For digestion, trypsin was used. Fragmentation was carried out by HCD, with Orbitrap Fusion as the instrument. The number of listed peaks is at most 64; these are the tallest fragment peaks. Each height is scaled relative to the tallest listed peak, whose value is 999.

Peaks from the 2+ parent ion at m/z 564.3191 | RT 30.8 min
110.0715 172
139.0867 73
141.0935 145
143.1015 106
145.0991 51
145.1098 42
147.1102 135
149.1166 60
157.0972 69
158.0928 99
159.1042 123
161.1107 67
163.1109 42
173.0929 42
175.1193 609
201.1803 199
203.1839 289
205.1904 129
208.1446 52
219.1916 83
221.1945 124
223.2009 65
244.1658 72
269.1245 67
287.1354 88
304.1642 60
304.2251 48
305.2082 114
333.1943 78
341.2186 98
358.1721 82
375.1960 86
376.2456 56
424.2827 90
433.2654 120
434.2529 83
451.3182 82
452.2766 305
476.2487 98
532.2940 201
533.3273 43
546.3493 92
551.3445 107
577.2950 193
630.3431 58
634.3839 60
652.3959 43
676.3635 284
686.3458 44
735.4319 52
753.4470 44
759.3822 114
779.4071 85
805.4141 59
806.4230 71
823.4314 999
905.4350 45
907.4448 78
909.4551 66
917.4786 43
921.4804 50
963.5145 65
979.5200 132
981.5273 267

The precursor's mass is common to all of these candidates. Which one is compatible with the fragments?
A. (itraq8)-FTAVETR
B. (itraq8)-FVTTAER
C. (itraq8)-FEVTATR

The answer is B. Match counts for b and y ions: 3 for A, 10 for B and 3 for C.

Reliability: near certain, 99%
Ions assigned: 158.0928 is y1-17, 175.1193 is y1, 287.1354 is y2-17, 304.1642 is y2, 358.1721 is y3-17, 375.1960 is y3, 424.2827 is a1, 452.2766 is b1, 476.2487 is y4, 551.3445 is b2, 577.2950 is y5, 634.3839 is b3-18, 652.3959 is b3, 676.3635 is y6, 735.4319 is b4-18, 753.4470 is b4